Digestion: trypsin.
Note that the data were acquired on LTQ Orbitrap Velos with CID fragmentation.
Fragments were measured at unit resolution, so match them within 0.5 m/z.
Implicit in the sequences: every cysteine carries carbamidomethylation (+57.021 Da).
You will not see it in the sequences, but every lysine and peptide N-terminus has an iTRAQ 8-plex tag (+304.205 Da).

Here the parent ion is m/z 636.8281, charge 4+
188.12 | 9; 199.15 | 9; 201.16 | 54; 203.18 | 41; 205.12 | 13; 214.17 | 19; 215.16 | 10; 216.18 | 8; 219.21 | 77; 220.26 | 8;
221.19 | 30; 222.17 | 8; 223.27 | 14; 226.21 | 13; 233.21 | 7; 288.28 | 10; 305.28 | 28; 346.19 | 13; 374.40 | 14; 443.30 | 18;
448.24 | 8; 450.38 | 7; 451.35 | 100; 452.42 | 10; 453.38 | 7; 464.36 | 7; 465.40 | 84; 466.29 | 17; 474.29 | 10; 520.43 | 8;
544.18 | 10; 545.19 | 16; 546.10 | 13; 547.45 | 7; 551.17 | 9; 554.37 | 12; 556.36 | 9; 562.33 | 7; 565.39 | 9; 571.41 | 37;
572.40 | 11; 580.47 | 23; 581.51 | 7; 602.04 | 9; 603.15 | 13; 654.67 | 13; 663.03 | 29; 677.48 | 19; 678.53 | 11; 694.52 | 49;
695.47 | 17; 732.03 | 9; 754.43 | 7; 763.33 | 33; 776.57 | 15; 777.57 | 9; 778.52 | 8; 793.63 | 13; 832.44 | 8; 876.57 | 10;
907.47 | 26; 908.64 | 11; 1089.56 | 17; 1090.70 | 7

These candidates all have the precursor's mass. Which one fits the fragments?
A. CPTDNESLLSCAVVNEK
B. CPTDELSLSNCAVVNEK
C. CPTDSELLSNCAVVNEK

The answer is CPTDELSLSNCAVVNEK, option B.

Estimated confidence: near certain
Ion assignments:
451.35: y1+
465.40: b1+
694.52: y3+
763.33: y11++
663.03: y9++
907.47: b5+
580.47: y2+
677.48: y3-NH3+
466.29: b1+ isotope
695.47: y3+ isotope
1089.56: b7-H2O+
793.63: y4+
226.21: y1++
908.64: b5+ isotope
678.53: y3-NH3+ isotope
452.42: y1+ isotope
876.57: b13++
602.04: b8-H2O++
1090.70: b7-H2O+ isotope
581.51: y2+ isotope
233.21: b1++